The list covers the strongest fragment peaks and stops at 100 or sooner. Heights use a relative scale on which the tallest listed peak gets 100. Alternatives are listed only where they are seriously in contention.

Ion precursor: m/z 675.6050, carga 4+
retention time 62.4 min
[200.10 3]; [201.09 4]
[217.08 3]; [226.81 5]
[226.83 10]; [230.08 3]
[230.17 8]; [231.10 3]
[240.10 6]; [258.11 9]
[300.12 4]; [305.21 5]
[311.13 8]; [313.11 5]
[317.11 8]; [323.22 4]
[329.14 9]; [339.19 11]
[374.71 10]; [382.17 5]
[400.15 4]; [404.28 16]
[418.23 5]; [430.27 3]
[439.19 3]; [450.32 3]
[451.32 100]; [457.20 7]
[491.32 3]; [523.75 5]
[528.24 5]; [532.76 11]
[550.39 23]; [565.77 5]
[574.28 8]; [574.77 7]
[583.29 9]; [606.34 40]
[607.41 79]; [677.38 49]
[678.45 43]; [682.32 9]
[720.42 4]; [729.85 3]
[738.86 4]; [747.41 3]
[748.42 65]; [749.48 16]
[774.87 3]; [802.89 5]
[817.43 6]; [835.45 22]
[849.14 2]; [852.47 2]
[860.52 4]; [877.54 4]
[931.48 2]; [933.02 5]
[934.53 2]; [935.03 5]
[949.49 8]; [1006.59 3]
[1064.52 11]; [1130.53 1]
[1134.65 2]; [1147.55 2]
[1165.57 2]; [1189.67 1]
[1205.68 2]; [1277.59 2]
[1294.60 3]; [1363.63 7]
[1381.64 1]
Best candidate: [TMTpro]-VSDAASNDTESLAGAEQAAGVK[TMTpro] - 99%
PTMs: a TMTpro tag on the N-terminus and a TMTpro tag on K22; Elemental formula: C100[13C]14H189N27[15N]4O43; Share of listed intensity explained: 76%; Bonds covered: 20 of 21; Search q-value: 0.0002; Precursor neutral mass: 2698.391 Da
Interpreted peaks:
451.32 → y1
607.41 → y3
748.42 → b5
677.38 → b4
678.45 → y4
606.34 → b3
550.39 → y2
835.45 → b6
749.48 → y5
404.28 → b1
1064.52 → b8
258.11 → internal-EQ
329.14 → internal-AEQ
311.13 → internal-AEQ-H2O
317.11 → internal-SND
949.49 → b7
1363.63 → b11-H2O
240.10 → internal-EQ-H2O
817.43 → b6-H2O
305.21 → whole tag
860.52 → y6-NH3
720.42 → a5
201.09 → internal-AE
877.54 → y6
200.10 → internal-QA
217.08 → internal-DT
231.10 → internal-TE
491.32 → b2
1294.60 → b10
230.08 → internal-ND
1006.59 → y7
1134.65 → y9
931.48 → b7-H2O
1205.68 → y10
1147.55 → b9-H2O
1277.59 → b10-NH3
1165.57 → b9
1381.64 → b11

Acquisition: Proteolysis was carried out with trypsin. Mass spectrometer used: Orbitrap Fusion Lumos.